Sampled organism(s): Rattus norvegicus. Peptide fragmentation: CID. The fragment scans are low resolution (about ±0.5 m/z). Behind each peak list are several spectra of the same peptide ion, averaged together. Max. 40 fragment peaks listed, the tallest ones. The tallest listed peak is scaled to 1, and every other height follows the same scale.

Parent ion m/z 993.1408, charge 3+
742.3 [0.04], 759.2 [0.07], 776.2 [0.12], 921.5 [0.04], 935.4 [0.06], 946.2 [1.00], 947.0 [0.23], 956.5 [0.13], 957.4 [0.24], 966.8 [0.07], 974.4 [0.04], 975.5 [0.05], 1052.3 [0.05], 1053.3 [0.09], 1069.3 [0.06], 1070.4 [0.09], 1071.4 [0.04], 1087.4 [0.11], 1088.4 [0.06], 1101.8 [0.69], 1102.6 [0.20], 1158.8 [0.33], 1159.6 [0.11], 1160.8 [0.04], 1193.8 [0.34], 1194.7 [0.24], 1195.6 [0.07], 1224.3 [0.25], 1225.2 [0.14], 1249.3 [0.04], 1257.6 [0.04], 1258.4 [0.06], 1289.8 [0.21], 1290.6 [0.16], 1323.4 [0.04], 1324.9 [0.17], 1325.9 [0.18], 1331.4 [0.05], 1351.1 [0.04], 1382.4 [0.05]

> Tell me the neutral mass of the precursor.
2976.401 Da; that is (m/z − 1.00728) times 3.

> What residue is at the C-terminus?
The residue is lysine (K).

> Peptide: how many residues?
Number of residues: 26.

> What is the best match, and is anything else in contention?
1. TNLAMMNPTLPGWKVEC(cam)VGDDIAWMK	99%

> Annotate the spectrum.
{"759.2": "b7-17", "776.2": "b7", "921.5": "y24^3", "935.4": "y8", "946.2": "y16^2", "957.4": "b9-17", "974.4": "b9", "1053.3": "y18^2", "1070.4": "b10-17", "1071.4": "b10-17 13C", "1087.4": "b10", "1088.4": "b10 13C", "1101.8": "y19^2", "1158.8": "y20^2", "1224.3": "y21^2", "1257.6": "b23^2", "1289.8": "y22^2", "1323.4": "y11", "1324.9": "y23^2"}

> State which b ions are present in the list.
b7, b9, b10 and b23.

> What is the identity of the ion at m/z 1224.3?
m/z 1224.3 is due to y21^2, that is, the last 21 residues (MNPTLPGWKVECVGDDIAWMK), charge 2+.